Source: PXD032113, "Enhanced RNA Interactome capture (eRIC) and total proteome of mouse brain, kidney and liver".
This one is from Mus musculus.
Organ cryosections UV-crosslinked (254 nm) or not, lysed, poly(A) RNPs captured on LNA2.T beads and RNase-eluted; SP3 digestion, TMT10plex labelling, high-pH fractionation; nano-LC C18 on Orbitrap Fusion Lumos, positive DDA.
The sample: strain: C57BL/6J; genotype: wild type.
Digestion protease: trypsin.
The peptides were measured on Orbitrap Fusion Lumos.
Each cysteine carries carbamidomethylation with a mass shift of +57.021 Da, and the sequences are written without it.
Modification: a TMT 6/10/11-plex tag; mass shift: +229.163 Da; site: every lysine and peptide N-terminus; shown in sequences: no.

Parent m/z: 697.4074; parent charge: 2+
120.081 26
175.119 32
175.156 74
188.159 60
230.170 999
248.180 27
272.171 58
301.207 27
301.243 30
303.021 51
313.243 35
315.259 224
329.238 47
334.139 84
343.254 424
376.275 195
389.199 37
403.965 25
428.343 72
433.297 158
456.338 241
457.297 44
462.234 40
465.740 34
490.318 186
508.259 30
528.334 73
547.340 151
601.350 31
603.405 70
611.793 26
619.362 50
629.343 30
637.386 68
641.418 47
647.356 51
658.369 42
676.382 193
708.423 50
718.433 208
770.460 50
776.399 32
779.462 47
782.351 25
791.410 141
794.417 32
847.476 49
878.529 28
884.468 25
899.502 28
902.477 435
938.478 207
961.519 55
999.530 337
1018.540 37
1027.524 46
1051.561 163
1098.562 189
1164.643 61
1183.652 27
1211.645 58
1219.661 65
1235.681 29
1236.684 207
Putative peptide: LIFDENGK
Estimated probability: 0.99
Modifications: only the fixed ones
Formula: C58[13C]8H106N12[15N]2O18
Precursor error: -1.2 ppm
Share of listed intensity explained: 54%
Source protein: Translation initiation factor IF-2, mitochondrial (Mtif2, Q91YJ5)
Protein positions: 398-405
Neutral mass: 1392.800 Da
Marked peaks:
ion	m/z
imm(F)	120.081
intact tag	230.170
a(1)	315.259
b(1)	343.254
y(1)	376.275
a(2)	428.343
y(2)	433.297
b(2)	456.338
y(3)	547.340
b(3)	603.405
y(4)-H2O	658.369
y(4)	676.382
b(4)	718.433
y(5)	791.410
b(5)	847.476
y(6)	938.478
b(6)	961.519
b(7)	1018.540
y(7)	1051.561